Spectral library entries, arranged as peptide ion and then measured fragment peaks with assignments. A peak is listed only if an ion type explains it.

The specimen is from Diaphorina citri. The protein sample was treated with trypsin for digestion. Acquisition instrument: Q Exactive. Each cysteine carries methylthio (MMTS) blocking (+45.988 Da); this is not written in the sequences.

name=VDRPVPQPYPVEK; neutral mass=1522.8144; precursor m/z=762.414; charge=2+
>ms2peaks
472.2758 : 100 <y4>
792.4344 : 70 <b7>
1053.5557 : 62 <b9 13C>
276.1547 : 56 <y2>
258.1445 : 50 <y2-H2O>
1052.5548 : 49 <b9>
129.1020 : 48 <y1-H2O>
1025.5544 : 43 <a9 13C>
147.1125 : 42 <y1>
1024.5542 : 40 <a9>
197.1280 : 36 <PV internal>
567.3245 : 36 <b5>
326.1710 : 32 <PVE internal>
130.0862 : 32 <y1-NH3>
169.1330 : 29 <PV-CO internal>
371.2029 : 27 <b3>
233.1282 : 22 <PY-CO internal>
226.1183 : 20 <PQ internal>
136.0756 : 18 <Y immonium>
732.3967 : 17 <y6>
1249.6733 : 13 <b11 13C>
396.7222 : 13 <b7(2+)>
957.5012 : 13 <y8>
539.3307 : 12 <a5>
261.1237 : 12 <PY internal>
1248.6681 : 11 <b11>
445.2474 : 10 <b8(2+)>
1377.7085 : 9 <b12>
ID confidence: secure